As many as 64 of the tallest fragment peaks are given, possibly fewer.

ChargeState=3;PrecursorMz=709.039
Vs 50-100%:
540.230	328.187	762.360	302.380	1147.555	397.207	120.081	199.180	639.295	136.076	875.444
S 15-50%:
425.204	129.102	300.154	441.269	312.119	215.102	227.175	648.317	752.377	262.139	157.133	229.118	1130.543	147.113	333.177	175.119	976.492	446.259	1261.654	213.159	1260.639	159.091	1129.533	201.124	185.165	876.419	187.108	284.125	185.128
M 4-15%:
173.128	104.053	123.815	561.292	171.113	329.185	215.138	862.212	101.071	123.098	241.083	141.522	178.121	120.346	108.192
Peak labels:
* 147.113 = y1+
* 262.139 = y2+
* 333.177 = y3+
* 446.259 = y4+
* 561.292 = y5+
* 648.317 = y6+
* 762.360 = y7+
* 875.444 = y8+
* 976.492 = y9+
* 1147.555 = y11+
* 1260.639 = y12+
* 241.083 = b2+
* 312.119 = b3+
* 425.204 = b4+
* 540.230 = b5+
* 639.295 = b6+
* 752.377 = b7+
* 129.102 = y1-H2O+
* 1129.533 = y11-H2O+
* 1130.543 = y11-NH3+
* 284.125 = a3+
* 397.207 = a4+
* 157.133 = AI-CO internal
* 171.113 = LG internal
* 185.128 = AI internal
* 185.165 = VL-CO internal
* 187.108 = DV-CO internal
* 199.180 = LL-CO internal
* 201.124 = ID-CO internal
* 213.159 = VL internal
* 215.102 = DV internal
* 215.138 = TL internal
* 227.175 = LL internal
* 229.118 = ID internal
* 300.154 = AID internal
* 328.187 = IDV internal
* 329.185 = NTL internal
* 441.269 = IDVL internal
* 101.071 = imm(Q)
* 1261.654 = y12+ isotope
Top candidate: (pyro)-QEAIDVLLLGNTLNSDLADK - 0.99
Mods: cyclisation to pyroglutamate on the N-terminus; Calculated mass: 2124.0950 Da; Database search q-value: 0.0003; Order not fixed by the main ion series: Q1-E2, G10-N11

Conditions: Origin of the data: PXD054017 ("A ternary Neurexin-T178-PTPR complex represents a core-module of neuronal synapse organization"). Species listed for the study: Mus musculus and Rattus norvegicus. Brain or neuron membrane fractions solubilized in CL-91, affinity-purified, run briefly on SDS-PAGE, lanes cut in two sections, in-gel trypsin digest; nanoLC C18, acetic acid/acetonitrile gradient, Orbitrap Elite (CID top10) or Q Exactive HF-X (HCD top25), positive mode. Sample conditions: material: brain membrane fraction; treatment: none (input membranes); method: Q Exactive HF-X, HCD top25. Protease: trypsin. Precursors were fragmented using HCD.